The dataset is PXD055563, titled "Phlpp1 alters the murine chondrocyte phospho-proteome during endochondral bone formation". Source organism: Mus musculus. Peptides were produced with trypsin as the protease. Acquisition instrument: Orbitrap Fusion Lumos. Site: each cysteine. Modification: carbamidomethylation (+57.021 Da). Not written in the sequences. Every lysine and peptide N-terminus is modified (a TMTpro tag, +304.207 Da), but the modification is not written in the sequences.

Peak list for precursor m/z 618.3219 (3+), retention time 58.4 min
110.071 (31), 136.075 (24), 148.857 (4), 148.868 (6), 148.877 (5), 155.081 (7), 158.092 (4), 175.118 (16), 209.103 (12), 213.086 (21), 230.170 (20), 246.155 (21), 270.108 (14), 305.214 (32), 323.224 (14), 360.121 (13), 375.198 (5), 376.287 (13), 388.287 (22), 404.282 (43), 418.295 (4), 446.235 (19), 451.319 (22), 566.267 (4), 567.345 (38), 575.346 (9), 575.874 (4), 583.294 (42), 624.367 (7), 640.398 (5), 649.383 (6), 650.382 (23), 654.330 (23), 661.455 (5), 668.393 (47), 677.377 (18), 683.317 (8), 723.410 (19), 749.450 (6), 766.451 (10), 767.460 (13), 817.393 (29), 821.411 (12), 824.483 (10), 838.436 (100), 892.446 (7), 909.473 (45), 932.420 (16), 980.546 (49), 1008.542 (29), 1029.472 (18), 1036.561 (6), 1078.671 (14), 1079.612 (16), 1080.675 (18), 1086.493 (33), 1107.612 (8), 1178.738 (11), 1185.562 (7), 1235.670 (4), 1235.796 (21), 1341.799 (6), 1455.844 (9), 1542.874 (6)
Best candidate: VYTVGPDYAHAEAR [99%]
Modifications: only the fixed ones; Calculated monoisotopic mass: 1851.9440 Da; Precursor error: -0.1 ppm; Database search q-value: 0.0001; Observed mass: 1851.944 Da; Residues whose order the peaks leave open: none
Peak annotations:
110.071 Imm-H
136.075 Imm-Y
155.081 internal GP
158.092 y1-NH3
175.118 y1
209.103 internal AH
213.086 internal PD
246.155 y2
270.108 internal GPD
305.214 intact tag
375.198 y3
376.287 a1
404.282 b1
446.235 y4
566.267 y5-NH3
567.345 b2
583.294 y5
640.398 a3
650.382 b3-H2O
654.330 y6
668.393 b3
749.450 b4-H2O
767.460 b4
817.393 y7
824.483 b5
932.420 y8
1029.472 y9
1036.561 b7
1086.493 y10
1185.562 y11